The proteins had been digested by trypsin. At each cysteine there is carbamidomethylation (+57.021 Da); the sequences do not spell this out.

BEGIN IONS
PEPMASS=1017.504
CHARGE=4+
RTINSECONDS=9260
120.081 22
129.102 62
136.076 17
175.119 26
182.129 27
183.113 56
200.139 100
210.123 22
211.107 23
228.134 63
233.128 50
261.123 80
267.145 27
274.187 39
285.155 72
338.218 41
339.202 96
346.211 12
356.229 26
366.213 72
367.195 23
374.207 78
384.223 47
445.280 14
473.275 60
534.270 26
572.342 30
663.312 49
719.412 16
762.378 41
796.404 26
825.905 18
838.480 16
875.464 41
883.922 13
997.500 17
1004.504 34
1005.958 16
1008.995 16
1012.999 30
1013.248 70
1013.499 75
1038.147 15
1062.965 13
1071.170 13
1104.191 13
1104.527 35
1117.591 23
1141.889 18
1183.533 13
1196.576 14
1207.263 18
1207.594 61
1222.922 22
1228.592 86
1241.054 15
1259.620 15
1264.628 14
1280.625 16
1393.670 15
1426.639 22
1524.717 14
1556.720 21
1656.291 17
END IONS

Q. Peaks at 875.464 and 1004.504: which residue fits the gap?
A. The residue matching the gap of 129.040 is glutamate (E), residue mass 129.043.

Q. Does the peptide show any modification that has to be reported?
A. Reportable modification: yes; oxidation on M25.

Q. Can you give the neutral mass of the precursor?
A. First m/z − 1.00728, then × 4: 4065.987 Da.

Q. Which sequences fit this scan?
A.
* QVGVPYIVVFLNKEDQLDDEDKEEM(ox)LELVEMEVR [99%]

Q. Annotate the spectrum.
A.
mz,ion
200.14,a2
1228.59,y30³⁺
261.12,int. PY
374.21,int. PYI
1013.50,precursor-NH3⁴⁺ M+1
366.21,b4-H2O
285.16,b3
1013.25,precursor-NH3⁴⁺
228.13,b2
473.28,int. VPYI
233.13,int. PY-CO
663.31,y5
384.22,b4
875.46,y7
762.38,y6
274.19,y2
1104.53,y27³⁺ M+1
1004.50,y8
572.34,int. PYIVV
1013.00,precursor-H2O⁴⁺
267.15,b3-H2O
175.12,y1
534.27,y4
356.23,a4
211.11,b2-NH3
367.20,b4-NH3
1117.59,y9
210.12,b2-H2O
120.08,immonium F
1426.64,y23²⁺
1556.72,y25²⁺
825.91,y13²⁺
1141.89,y28³⁺
136.08,immonium Y
838.48,b8-H2O
719.41,int. PYIVVF
1280.63,y32³⁺
1393.67,y11
1241.05,y20²⁺
1038.15,y25³⁺
1264.63,y10
1524.72,y25-CH4SO²⁺
1062.97,y17²⁺
1071.17,y26³⁺
1183.53,y19²⁺
1104.19,y27³⁺
346.21,int. VVF